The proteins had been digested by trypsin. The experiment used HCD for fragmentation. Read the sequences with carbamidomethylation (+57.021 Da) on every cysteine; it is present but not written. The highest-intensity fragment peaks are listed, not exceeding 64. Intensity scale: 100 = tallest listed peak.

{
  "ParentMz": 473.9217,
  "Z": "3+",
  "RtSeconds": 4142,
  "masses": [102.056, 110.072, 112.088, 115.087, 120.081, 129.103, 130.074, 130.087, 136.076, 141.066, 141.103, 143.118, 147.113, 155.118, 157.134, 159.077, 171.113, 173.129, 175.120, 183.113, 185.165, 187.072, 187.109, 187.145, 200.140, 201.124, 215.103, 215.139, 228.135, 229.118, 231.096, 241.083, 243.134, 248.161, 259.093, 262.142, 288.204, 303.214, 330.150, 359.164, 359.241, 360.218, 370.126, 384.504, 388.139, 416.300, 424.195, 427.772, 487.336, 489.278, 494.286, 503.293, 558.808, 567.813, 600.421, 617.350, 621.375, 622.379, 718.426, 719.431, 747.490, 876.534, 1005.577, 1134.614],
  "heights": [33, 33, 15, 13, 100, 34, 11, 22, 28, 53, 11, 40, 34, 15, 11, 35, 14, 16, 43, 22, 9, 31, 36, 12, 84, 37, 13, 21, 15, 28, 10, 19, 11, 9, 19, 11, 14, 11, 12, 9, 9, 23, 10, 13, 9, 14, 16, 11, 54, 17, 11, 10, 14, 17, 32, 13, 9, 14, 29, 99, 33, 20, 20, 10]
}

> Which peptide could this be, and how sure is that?
ADVEEEFLALRK (secure)

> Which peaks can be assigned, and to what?
immonium E 102.056, immonium R-NH3 112.088, immonium F 120.081, y(1)-H2O 129.103, y(1)-NH3 130.087, y(1) 147.113, a(2) 159.077, b(2) 187.072, y(3)-NH3²⁺ 200.140, y(2) 303.214, internal-EEE-H2O 370.126, internal-EEE 388.139, y(3) 416.300, y(4) 487.336, y(8)-H2O²⁺ 494.286, y(8)²⁺ 503.293, y(9)-H2O²⁺ 558.808, y(9)²⁺ 567.813, y(5) 600.421, y(10)²⁺ 617.350, y(6) 747.490, y(7) 876.534, y(8) 1005.577, y(9) 1134.614

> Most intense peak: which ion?
That's immonium F at m/z 120.081, in other words the immonium ion of phenylalanine.

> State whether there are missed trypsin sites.
Uncut after R11; total 1.

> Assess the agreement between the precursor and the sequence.
The calculated m/z equals 473.9208; accordingly, the error equals +1.9 ppm.

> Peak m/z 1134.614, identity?
The peak at m/z 1134.614 comes from y(9), that is, the last 9 residues (EEEFLALRK), charge 1+.